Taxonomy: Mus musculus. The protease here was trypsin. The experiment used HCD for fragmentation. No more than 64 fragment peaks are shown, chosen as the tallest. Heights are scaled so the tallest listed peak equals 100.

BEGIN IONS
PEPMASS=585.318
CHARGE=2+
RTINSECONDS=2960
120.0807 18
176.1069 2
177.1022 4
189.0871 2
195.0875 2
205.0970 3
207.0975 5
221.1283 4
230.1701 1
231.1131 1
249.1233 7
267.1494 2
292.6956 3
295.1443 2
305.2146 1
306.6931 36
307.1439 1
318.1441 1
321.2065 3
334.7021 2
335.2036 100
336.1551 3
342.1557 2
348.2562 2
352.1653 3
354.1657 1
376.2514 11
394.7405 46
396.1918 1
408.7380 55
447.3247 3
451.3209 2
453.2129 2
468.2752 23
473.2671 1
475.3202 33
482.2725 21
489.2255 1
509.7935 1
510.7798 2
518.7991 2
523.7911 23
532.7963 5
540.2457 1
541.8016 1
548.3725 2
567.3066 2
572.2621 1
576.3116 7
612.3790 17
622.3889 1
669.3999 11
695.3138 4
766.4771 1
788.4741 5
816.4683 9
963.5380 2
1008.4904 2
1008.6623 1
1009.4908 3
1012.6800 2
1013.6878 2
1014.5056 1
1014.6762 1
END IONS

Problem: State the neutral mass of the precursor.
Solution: 1168.621 Da. Working: subtract the proton mass 1.00728 from the m/z, then multiply by 2.

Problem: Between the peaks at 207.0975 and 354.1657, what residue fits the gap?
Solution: Spacing 147.0682 -> phenylalanine (F), residue mass 147.0684.

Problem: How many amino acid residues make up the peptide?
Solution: Length: 8 residues.

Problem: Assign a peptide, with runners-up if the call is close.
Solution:
  (+304.21)-AVHGFFTS - confident

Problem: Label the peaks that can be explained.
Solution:
- 120.08: immonium F
- 177.10: int(GF-CO)
- 189.09: y2-H2O
- 195.09: int(HG)
- 205.10: int(GF)
- 207.10: y2
- 221.13: int(FT-CO)
- 231.11: int(FT-H2O)
- 249.12: int(FT)
- 267.15: int(FF-CO)
- 295.14: int(FF)
- 305.21: cleaved tag
- 335.20: b4 2+
- 336.16: y3-H2O
- 342.16: int(HGF)
- 348.26: a1
- 352.17: int(GFF)
- 354.17: y3
- 376.25: b1
- 396.19: int(FFT)
- 408.74: b5 2+
- 447.32: a2
- 453.21: int(GFFT)
- 473.27: b6-H2O 2+
- 475.32: b2
- 482.27: b6 2+
- 489.23: int(HGFF)
- 523.79: b7-H2O 2+
- 532.80: b7 2+
- 540.25: y5-H2O
- 576.31: precursor-H2O 2+
- 612.38: b3
- 669.40: b4
- 695.31: y6
- 788.47: a5
- 816.47: b5
- 963.54: b6

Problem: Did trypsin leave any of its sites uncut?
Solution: Missed sites: 0.

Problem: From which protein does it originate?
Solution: 26S proteasome non-ATPase regulatory subunit 3 (Psmd3, P14685), residues 112 to 119.

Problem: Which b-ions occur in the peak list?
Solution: b1, b2, b3, b4, b5, b6 and b7.

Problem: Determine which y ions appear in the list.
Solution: y2, y3 and y6.